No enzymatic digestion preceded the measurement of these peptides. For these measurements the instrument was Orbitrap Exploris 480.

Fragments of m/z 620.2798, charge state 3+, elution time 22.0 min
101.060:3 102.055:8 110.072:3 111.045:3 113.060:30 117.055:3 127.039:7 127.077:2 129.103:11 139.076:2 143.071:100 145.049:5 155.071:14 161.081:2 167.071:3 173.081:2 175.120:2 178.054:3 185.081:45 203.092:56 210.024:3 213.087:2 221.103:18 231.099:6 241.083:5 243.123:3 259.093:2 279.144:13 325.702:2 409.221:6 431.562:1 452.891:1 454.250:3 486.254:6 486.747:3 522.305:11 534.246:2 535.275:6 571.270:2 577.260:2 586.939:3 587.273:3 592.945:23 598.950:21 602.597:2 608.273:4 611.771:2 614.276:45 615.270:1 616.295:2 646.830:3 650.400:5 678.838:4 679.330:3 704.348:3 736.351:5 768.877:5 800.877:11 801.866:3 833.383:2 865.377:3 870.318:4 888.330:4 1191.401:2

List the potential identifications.
EEEDNRDSSM(+15.99)KLSFR, probability 99%

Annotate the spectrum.
y1 175.120
y3 409.221
y4 522.305
y5 650.400
y5++ 325.702
y8++ 486.254
y11++ 678.838
y12++ 736.351
y13++ 800.877
b2 259.093
b7 888.330
y13-CH4SO++ 768.877
b2-H2O 241.083
b7-H2O 870.318
a1 102.055
a2 231.099
precursor-CH4SO+++ 598.950
precursor-H2O+++ 614.276

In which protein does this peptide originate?
Chromogranin-A (CHGA, P10645), residues 363 to 377.

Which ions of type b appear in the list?
b2 and b7.